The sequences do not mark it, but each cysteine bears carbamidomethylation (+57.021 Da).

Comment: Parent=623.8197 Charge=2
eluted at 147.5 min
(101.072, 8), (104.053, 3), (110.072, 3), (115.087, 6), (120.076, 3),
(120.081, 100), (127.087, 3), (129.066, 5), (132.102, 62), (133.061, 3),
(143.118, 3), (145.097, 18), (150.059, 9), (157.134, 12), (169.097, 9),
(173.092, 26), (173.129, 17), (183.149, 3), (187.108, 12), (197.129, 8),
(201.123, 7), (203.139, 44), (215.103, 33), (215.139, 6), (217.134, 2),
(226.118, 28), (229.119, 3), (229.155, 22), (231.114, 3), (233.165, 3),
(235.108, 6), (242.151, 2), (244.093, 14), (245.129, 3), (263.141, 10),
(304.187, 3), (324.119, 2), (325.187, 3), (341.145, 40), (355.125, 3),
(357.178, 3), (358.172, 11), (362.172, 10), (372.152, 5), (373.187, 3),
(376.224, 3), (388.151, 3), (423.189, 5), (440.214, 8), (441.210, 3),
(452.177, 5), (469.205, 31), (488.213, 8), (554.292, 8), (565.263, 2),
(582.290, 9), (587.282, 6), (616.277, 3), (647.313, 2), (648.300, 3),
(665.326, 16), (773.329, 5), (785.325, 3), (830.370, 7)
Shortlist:
* VDFPQDQLTAL - very strong, 99%
Elemental formula: C56H87N13O19
Theoretical neutral mass: 1245.6241 Da
Precursor mass error: +0.6 ppm
Matched intensity: 54%
Bond coverage: 7 of 10
Source protein: Malate dehydrogenase, mitochondrial (MDH2, P40926)
Taxon: Homo sapiens
Precursor neutral mass: 1245.625 Da
Peptide ends: one end was not made by the enzyme
Order not fixed by the main ion series: V1-D2, P4-Q5, D6-Q7
Fragment matches: imm. Q at 101.07, imm. F at 120.08, y1 at 132.10, a2 at 187.11, y2 at 203.14, b2 at 215.10, y3 at 304.19, internal PQD at 341.15, internal DQL at 357.18, b3 at 362.17, internal QDQ at 372.15, internal FPQ at 373.19, b4-18 at 441.21, internal PQDQ at 469.21, internal DFPQ at 488.21, internal PQDQL at 582.29, b5 at 587.28, b7 at 830.37

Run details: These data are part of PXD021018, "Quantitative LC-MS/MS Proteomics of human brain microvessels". Source organism: Homo sapiens. Experimental condition: material: brain microvessels; extract: tryptic peptides (FASP). The peptides come from proteins digested with trypsin. MS/MS on Q Exactive HF, fragmentation by HCD.